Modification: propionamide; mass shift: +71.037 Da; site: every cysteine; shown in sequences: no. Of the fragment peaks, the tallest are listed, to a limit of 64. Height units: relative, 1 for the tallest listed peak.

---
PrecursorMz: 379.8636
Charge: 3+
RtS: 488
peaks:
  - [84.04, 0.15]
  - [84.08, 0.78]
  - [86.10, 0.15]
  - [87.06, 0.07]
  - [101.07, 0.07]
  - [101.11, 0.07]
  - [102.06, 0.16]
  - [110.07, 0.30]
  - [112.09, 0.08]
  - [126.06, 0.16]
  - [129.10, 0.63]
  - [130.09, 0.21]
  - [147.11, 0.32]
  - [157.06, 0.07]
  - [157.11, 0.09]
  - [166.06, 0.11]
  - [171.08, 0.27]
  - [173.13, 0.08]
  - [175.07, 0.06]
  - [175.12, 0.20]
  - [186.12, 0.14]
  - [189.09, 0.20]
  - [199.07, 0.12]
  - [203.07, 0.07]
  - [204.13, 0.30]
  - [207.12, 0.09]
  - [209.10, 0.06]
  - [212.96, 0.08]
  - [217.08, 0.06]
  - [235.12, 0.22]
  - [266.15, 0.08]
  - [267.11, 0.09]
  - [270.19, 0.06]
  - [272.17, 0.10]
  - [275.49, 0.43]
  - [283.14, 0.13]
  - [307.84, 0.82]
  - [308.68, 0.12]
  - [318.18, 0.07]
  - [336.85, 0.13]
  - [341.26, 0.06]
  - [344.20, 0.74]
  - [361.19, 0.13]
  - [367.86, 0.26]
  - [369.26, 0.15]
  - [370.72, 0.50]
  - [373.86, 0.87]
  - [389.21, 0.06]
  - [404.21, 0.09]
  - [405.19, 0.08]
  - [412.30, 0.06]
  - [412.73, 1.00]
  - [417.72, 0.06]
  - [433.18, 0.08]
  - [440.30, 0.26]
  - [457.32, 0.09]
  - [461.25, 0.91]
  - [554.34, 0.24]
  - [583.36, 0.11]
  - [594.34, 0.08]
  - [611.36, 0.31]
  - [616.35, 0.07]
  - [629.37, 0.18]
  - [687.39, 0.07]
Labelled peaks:
175.12  y1 +R
272.17  y2 +P
616.35  y5 +TSR
308.68  y5++
687.39  y6 +A
344.20  y6++
412.73  y7++ +H
275.49  y7+++
461.25  y8++ +P
307.84  y8+++
336.85  y9+++ +S
217.08  b2 +ES
157.11  y1-H2O
404.21  y7-NH3++
199.07  b2-H2O
433.18  b4-H2O
102.06  a1
189.09  a2
373.86  prec-H2O+++
84.04  imm E-H2O
110.07  imm H
112.09  imm R-NH3
First choice: ESPHATSRPR (99%)
Molecular formula: C46H76N18O16; Theoretical neutral mass: 1136.5687 Da; Error: +0.3 ppm; Explained intensity: 49%; Backbone bonds with an ion: 7 of 9; Residues the ladder does not order: T6-R8
Likely also present: RIVANGK [z=2] - y1 147.11, y2 204.13, b2 270.19, y3 318.18, b3 369.26, y4 389.21, b4 440.30, b5 554.34, b6 611.36

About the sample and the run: Organism: Bos taurus. Conditions of this sample: strain: German Holstein; material: kidney cortex and medulla; medium: total mixed ration, 15% crude protein. Proteins were digested with trypsin. Run on Q Exactive HF.